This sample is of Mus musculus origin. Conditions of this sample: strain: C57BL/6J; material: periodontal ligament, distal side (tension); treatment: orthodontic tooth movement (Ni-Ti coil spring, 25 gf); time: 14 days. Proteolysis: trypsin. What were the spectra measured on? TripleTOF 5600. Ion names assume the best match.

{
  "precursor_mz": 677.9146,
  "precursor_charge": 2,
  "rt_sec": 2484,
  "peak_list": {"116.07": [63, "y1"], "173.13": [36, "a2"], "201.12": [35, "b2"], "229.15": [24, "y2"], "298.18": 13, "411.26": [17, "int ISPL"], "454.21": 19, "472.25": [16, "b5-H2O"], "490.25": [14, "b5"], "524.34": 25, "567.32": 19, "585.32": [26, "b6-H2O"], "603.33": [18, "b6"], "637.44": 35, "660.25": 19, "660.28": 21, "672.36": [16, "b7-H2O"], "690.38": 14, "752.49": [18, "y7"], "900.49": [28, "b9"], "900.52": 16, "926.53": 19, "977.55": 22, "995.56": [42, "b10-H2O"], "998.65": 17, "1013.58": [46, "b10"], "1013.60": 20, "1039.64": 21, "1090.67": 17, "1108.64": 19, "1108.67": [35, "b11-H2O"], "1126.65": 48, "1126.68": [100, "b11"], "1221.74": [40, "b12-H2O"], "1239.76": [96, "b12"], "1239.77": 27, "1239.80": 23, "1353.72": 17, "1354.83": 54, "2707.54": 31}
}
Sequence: TVSTTISPLLLIP [confident]
Calculated monoisotopic mass: 1353.8119 Da; Intensity explained: 56%; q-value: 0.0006; Source protein: Arachidonate 5-lipoxygenase-activating protein (Alox5ap, P30355); Species: Mus musculus; Neutral mass: 1353.815 Da; Residues the ladder does not order: T1-V2, S3-T5, S7-L9